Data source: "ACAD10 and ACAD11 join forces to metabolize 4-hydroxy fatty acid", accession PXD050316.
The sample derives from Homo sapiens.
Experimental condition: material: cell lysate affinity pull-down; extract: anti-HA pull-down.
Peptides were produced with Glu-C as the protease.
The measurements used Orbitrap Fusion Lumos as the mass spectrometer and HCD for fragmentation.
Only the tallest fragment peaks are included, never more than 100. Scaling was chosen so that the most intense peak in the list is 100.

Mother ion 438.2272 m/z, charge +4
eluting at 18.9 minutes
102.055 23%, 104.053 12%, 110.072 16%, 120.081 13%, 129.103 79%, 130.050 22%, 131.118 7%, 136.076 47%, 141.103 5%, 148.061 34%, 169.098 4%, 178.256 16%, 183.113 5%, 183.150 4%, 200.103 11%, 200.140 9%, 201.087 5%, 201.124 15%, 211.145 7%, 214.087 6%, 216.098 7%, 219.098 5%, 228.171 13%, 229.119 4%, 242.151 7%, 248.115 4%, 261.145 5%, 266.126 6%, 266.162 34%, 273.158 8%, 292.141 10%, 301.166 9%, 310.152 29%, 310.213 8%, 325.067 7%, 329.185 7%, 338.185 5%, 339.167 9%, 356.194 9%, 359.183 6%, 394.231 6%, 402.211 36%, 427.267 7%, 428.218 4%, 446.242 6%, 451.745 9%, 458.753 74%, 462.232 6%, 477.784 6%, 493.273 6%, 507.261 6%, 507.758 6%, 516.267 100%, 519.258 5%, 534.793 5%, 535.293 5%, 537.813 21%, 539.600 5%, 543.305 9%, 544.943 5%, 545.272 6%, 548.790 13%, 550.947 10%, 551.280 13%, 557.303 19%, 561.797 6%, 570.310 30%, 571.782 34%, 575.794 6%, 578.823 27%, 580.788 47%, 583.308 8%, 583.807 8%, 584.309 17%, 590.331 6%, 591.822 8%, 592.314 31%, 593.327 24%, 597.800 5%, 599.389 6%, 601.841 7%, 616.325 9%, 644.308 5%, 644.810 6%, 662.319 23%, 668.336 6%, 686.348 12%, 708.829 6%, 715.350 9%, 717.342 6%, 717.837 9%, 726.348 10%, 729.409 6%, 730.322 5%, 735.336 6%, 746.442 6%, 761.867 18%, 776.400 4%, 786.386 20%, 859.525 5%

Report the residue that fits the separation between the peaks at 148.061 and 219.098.
A residue mass of 71.037, that of alanine (A), matches the observed gap of 71.037.

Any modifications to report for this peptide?
No reportable modification.

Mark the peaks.
102.055 immonium E, 130.050 y1-H2O+, 136.076 immonium Y, 141.103 b3-H2O++, 148.061 y1+, 200.103 int. AQ, 200.140 int. KA, 201.087 y2-H2O+, 201.124 int. DI-CO, 211.145 b2-NH3+, 219.098 y2+, 228.171 b2+, 229.119 int. DI, 402.211 y7++, 427.267 b4+, 458.753 y8++, 462.232 y4+, 507.261 y9-H2O++, 507.758 y9-NH3++, 516.267 y9++, 550.947 y14+++, 551.280 y14+++ iso1, 571.782 y10-H2O++, 580.788 y10++, 590.331 b5+, 662.319 y11++, 715.350 y6-NH3+, 717.342 y12-H2O++, 717.837 y12-NH3++, 726.348 y12++, 761.867 y13++, 786.386 y7-NH3+

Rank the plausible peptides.
VKAQYEDIANRSRAE, 99%